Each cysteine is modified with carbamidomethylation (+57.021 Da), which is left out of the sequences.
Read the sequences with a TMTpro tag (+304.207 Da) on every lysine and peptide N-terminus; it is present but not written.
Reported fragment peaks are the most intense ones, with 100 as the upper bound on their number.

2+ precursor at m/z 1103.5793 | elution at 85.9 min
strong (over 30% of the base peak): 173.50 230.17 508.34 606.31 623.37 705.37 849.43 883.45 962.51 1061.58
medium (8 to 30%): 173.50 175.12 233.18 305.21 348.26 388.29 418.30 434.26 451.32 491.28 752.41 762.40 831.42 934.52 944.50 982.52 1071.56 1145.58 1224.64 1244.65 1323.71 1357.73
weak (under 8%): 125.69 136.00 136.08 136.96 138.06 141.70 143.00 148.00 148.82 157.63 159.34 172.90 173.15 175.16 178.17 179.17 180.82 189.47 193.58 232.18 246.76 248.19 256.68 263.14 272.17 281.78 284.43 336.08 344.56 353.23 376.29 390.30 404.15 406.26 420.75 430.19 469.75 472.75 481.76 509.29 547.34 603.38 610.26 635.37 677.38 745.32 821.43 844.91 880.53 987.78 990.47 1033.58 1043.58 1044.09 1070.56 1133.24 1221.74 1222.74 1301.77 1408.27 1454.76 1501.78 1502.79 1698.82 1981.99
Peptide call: EGDVGSLVYVMEDGK (firm)
Mods: only the fixed ones
Formula: C84[13C]14H158N18[15N]4O32S
Matched intensity: 66%
Backbone bonds with an ion: 14 of 14
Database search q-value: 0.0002
Measured neutral mass: 2205.144 Da
Stretches of unproven order: none
Annotated peaks:
| m/z | ion |
|---|---|
| 606.31 | b(3) |
| 508.34 | y(2) |
| 1061.58 | b(8) |
| 849.43 | b(6) |
| 962.51 | b(7) |
| 705.37 | b(4) |
| 883.45 | y(5) |
| 623.37 | y(3) |
| 1224.64 | b(9) |
| 451.32 | y(1) |
| 434.26 | b(1) |
| 305.21 | cleaved tag |
| 982.52 | y(6) |
| 944.50 | b(7)-18 |
| 1145.58 | y(7) |
| 831.42 | b(6)-18 |
| 752.41 | y(4) |
| 762.40 | b(5) |
| 1244.65 | y(8) |
| 1323.71 | b(10) |
| 934.52 | a(7) |
| 1357.73 | y(9) |
| 491.28 | b(2) |
| 677.38 | a(4) |
| 406.26 | a(1) |
| 821.43 | a(6) |
| 1454.76 | b(11) |
| 136.08 | imm(Y) |
| 1698.82 | b(13) |
| 1033.58 | a(8) |
| 1502.79 | y(11) isotope |
| 1501.78 | y(11) |
| 263.14 | VY internal |
| 1043.58 | b(8)-18 |

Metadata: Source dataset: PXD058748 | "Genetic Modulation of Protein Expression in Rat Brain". The sample was sourced from Rattus norvegicus. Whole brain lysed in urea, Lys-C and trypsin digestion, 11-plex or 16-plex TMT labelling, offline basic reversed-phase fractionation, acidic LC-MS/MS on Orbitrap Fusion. The sample: material: whole brain. Peptides were produced with trypsin as the protease. Measured on Orbitrap Fusion (HCD).